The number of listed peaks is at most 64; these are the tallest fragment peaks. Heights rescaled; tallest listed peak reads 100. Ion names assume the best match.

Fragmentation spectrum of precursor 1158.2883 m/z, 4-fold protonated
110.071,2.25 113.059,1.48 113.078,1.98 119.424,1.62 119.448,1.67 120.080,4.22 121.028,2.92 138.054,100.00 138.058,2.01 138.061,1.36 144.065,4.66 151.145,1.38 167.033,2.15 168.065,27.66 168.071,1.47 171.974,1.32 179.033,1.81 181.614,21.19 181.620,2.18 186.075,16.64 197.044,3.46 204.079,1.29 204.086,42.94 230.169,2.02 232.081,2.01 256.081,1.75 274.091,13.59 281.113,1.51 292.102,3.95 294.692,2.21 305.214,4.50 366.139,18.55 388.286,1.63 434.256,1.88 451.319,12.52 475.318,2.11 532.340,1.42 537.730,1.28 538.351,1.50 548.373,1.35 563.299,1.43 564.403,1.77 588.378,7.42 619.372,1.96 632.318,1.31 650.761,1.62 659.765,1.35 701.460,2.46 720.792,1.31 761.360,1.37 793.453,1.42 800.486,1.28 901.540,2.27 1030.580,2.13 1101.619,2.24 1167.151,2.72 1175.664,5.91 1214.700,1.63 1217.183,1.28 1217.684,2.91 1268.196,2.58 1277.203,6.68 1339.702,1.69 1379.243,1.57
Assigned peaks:
| m/z | ion |
|---|---|
| 451.319 | y(1) +K(tmtpro) |
| 588.378 | y(2) +H |
| 294.692 | y(2)^2 |
| 701.460 | y(3) +I |
| 901.540 | y(5) +AE |
| 1030.580 | y(6) +E |
| 1101.619 | y(7) +A |
| 1214.700 | y(8) +L |
| 475.318 | b(2) +(tmtpro)-GL |
| 532.340 | b(3) +G |
| 793.453 | b(5) +FN |
| 138.054 | HexNAc fragment |
| 144.065 | HexNAc fragment |
| 168.065 | HexNAc-2H2O |
| 186.075 | HexNAc-H2O |
| 204.086 | HexNAc |
| 274.091 | NeuAc-H2O |
| 292.102 | NeuAc |
| 366.139 | HexHexNAc |
| 1175.664 | Y0^2 |
| 1277.203 | Y1^2 |
| 110.071 | H immonium |
| 120.080 | F immonium |
| 305.214 | whole tag |
Match: (tmtpro)-GLGFN(HexNAc5Hex6NeuAc1)LTELAEAEIHK(tmtpro) via the M+1 peak [0.90]
Molecular formula: C181[13C]14H316N28[15N]4O94; Share of listed intensity explained: 76%; Backbone bonds with an ion: 10 of 15; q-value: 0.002; Species: Bos taurus; Neutral mass: 4629.124 Da (M+1 peak)

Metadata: The sample originates from Homo sapiens. Urea lysis, reduction/alkylation, LysC/trypsin digestion, TMT16 labelling, pooling, Fe-NTA phosphopeptide enrichment, StageTip desalting; hrMS2 on Orbitrap Eclipse (flow-through fractionated by basic reverse phase for RTS-SPS-MS3). The enzyme used for digestion was trypsin. Spectra from Orbitrap Eclipse, fragmentation method HCD.